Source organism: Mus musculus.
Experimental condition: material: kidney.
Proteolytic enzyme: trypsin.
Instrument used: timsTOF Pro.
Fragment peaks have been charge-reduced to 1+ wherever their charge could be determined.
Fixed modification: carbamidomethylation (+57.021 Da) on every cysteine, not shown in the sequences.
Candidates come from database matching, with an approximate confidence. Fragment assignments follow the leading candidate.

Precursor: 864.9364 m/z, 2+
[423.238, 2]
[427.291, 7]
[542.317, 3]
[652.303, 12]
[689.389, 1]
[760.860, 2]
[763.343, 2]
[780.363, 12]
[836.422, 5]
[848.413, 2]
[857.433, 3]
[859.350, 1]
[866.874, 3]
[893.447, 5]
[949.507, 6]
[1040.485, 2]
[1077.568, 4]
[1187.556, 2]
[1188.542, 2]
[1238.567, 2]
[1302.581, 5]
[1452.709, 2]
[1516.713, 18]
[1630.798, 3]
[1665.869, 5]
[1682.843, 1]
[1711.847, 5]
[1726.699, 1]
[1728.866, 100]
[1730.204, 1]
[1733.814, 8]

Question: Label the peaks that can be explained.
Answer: y3 423.24, b3 427.29, b4 542.32, y6 652.30, b5 689.39, y7-NH3 763.34, y7 780.36, b6 836.42, y8 893.45, b7 949.51, y9 1040.49, b8 1077.57, y10 1187.56, y11 1302.58, y12-CH4SO 1452.71, y12 1516.71, precursor 1728.87

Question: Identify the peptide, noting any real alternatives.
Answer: {"VIK[hydroxyisobutyryl]DFM[Oxidation]IQGGDFTR": "90%"}

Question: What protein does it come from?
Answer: Peptidyl-prolyl cis-trans isomerase B (Ppib, P24369), residues 96 to 109.

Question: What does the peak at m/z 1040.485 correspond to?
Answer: The peak at m/z 1040.485 is y9: the last 9 residues (MIQGGDFTR), charge 1+.

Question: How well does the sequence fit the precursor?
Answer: theoretical_mz=864.9349; error=+1.7 ppm.

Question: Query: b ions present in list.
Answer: b3, b4, b5, b6, b7 and b8.